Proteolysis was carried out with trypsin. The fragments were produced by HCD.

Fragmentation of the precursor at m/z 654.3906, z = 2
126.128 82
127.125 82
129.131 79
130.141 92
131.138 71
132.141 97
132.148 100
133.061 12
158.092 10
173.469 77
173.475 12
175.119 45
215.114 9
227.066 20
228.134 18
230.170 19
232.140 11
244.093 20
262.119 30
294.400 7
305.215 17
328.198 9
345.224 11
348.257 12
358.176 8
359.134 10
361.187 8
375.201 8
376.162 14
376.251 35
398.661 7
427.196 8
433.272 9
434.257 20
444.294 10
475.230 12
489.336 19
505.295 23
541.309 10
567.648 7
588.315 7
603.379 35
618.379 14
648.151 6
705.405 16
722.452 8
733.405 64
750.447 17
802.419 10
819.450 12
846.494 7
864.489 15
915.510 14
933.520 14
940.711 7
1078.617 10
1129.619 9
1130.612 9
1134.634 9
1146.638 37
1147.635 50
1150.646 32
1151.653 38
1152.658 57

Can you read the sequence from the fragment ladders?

Precursor: m/z 654.3906; charge: 2+; neutral mass: 1306.767 Da.

Reading from the C-terminal end, the y series starts at water plus a proton (19.018):
y1 175.119: +156.101 = R
y2 232.140: +57.021 = G
y3 345.224: +113.084 = L/I
y4 444.294: +99.070 = V
y6 705.405: +261.111 = tentatively F + N, order unknown
y7 819.450: +114.045 = N
From the final y ion to the full peptide (MH+): 488.32 = tentatively A + L/I, after taking off the terminal +304.21, order unknown

The b series is read from the N-terminus and starts from a proton (1.007):
b1 376.251: +375.244 = A with the terminal +304.21
b2 489.336: +113.085 = L/I
b3 603.379: +114.043 = N
b4 750.447: +147.068 = F
b5 864.489: +114.042 = N

Matched peptide: (+304.21)-ALNFNVIGR. Calculated mass: 1306.766 Da. The masses do not tell L from I, so that choice is not read from the ladders.

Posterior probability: 0.99
Annotated peaks:
mz,ion
175.119,y1 +R
232.140,y2 +G
345.224,y3 +I
444.294,y4 +V
705.405,y6 +FN
819.450,y7 +N
376.251,b1 +(+304.21)-A
489.336,b2 +L
603.379,b3 +N
750.447,b4 +F
864.489,b5 +N
158.092,y1-NH3
215.114,y2-NH3
328.198,y3-NH3
541.309,y5-NH3
802.419,y7-NH3
915.510,y8-NH3
348.257,a1
722.452,a4
361.187,internal FNV
375.201,internal LNF
376.162,internal NFN
475.230,internal NFNV
305.215,intact tag